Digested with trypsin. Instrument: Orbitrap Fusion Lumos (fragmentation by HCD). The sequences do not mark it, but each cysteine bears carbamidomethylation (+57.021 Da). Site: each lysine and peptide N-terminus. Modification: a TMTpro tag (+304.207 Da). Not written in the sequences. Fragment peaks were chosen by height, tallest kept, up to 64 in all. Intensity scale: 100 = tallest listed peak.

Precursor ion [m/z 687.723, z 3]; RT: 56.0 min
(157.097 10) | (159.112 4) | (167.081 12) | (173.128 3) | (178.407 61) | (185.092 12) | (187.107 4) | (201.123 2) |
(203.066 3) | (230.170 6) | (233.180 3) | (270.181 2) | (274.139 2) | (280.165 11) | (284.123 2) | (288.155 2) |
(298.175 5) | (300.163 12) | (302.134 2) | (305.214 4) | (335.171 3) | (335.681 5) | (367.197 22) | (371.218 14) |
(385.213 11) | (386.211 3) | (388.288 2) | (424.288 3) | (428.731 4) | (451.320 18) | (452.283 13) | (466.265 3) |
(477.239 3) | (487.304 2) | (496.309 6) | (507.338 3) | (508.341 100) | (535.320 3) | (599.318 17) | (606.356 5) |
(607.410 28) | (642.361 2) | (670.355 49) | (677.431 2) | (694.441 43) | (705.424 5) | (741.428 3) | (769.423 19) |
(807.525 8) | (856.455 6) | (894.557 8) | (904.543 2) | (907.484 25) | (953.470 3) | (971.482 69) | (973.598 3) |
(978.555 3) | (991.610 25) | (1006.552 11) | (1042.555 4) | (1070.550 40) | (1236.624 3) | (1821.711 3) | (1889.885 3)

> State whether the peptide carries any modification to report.
Yes, the peptide carries oxidation on M2.

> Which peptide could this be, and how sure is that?
1. FM[Oxidation]AVSDVPSLSVGK, confident

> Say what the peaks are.
internal-VG at 157.097; internal-VS-CO at 159.112; internal-PS-H2O at 167.081; internal-SL-CO at 173.128; internal-PS at 185.092; internal-VS at 187.107; internal-SL at 201.123; internal-SD at 203.066; internal-PSL-H2O at 280.165; internal-VSD-H2O at 284.123; internal-SLS at 288.155; internal-PSL at 298.175; internal-VSD at 302.134; whole tag at 305.214; a1 at 424.288; y1 at 451.320; b1 at 452.283; y7-H2O(2+) at 487.304; y7(2+) at 496.309; y2 at 508.341; b2-CH4SO at 535.320; b2 at 599.318; b3-CH4SO at 606.356; y3 at 607.410; a3 at 642.361; b3 at 670.355; y4 at 694.441; b4-CH4SO at 705.424; a4 at 741.428; b4 at 769.423; y5 at 807.525; b5 at 856.455; y6 at 894.557; b6-CH4SO at 907.484; b6-H2O at 953.470; b6 at 971.482; y7-H2O at 973.598; y7 at 991.610; b7-CH4SO at 1006.552; a7 at 1042.555; b7 at 1070.550; b9-H2O at 1236.624